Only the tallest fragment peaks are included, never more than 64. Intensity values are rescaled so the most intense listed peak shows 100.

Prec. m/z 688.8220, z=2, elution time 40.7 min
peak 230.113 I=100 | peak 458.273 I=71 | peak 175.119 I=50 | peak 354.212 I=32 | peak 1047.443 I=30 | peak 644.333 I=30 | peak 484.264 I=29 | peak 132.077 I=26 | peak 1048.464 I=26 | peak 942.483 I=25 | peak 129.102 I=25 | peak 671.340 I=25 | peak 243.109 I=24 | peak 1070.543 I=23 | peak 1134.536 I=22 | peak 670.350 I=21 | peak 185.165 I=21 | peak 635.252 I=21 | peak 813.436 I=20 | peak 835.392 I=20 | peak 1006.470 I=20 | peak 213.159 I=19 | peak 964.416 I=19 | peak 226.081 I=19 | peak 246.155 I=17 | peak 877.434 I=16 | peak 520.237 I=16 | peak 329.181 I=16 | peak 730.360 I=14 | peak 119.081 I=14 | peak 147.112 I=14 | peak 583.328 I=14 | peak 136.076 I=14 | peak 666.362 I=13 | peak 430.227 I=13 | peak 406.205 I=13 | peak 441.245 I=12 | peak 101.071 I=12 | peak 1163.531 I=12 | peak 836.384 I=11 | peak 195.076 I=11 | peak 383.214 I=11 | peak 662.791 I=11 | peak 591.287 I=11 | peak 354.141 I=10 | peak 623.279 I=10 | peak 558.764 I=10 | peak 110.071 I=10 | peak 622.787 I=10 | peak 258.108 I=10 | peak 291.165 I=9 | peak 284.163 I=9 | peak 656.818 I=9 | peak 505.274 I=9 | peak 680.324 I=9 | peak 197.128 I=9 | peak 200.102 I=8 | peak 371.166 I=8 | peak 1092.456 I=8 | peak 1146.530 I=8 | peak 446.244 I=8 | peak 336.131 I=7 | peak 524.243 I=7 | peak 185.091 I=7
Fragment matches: 175.12 = y1+ +R, 246.16 = y2+ +A, 383.21 = y3+ +H, 484.26 = y4+ +T, 583.33 = y5+ +V, 730.36 = y6+ +M(ox), 877.43 = y7+ +F, 1006.47 = y8+ +E, 1134.54 = y9+ +Q, 243.11 = b2+ +NQ, 371.17 = b3+ +Q, 666.36 = y6-CH4SO+, 813.44 = y7-CH4SO+, 942.48 = y8-CH4SO+, 1070.54 = y9-CH4SO+, 558.76 = y9-H2O++, 622.79 = y10-H2O++, 623.28 = y10-NH3++, 226.08 = b2-NH3+, 354.14 = b3-NH3+, 656.82 = prec-CH4SO++, 101.07 = imm. Q, 110.07 = imm. H
Peptide call: NQQEFM(ox)VTHAR
Chance of being right: 99%
Chemical formula: C57H89N19O19S
Explained intensity: 34%
Cleavages seen: 9 of 10
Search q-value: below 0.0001
Observed mass: 1375.629 Da

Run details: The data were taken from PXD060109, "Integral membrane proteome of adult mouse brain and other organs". The sample was obtained from Mus musculus. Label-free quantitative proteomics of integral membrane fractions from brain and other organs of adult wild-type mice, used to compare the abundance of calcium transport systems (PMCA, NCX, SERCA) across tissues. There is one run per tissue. Peptides were produced with trypsin as the protease.